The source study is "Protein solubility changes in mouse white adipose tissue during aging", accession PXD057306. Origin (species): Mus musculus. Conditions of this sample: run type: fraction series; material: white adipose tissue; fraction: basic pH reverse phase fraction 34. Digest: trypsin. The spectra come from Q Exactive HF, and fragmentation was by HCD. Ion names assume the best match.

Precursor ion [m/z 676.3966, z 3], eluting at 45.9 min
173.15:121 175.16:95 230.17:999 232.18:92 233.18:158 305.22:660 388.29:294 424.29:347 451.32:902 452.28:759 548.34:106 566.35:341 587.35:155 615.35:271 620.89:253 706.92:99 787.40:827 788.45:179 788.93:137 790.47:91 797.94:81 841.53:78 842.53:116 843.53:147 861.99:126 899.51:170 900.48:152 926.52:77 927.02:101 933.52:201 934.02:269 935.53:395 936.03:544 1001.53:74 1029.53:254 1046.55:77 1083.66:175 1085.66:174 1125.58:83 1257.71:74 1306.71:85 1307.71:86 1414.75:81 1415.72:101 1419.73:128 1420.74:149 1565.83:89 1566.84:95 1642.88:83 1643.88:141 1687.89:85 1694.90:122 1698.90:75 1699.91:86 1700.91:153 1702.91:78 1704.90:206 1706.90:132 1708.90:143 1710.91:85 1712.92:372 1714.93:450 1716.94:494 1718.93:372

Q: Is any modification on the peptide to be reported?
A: Yes. Reportable: a TMTpro tag on the N-terminus, a TMTpro tag on K7 and a TMTpro tag on K9.

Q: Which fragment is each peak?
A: y1 +K[TMTpro] 451.32; y2 +D 566.35; y5(2+) +LEK[TMTpro] 620.89; y7(2+) +GD 706.92; y8(2+) +Y 788.45; b1 +[TMTpro]-F 452.28; b2 +Y 615.35; b4 +GD 787.40; b5 +L 900.48; b6 +E 1029.53; b8(2+) +K[TMTpro]D 788.93; y2-H2O 548.34; a1 424.29; a2 587.35; a6 1001.53; internal DLEK[TMTpro] 790.47; whole tag 305.22

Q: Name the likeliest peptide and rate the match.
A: [TMTpro]-FYGDLEK[TMTpro]DK[TMTpro] (prob. 99%)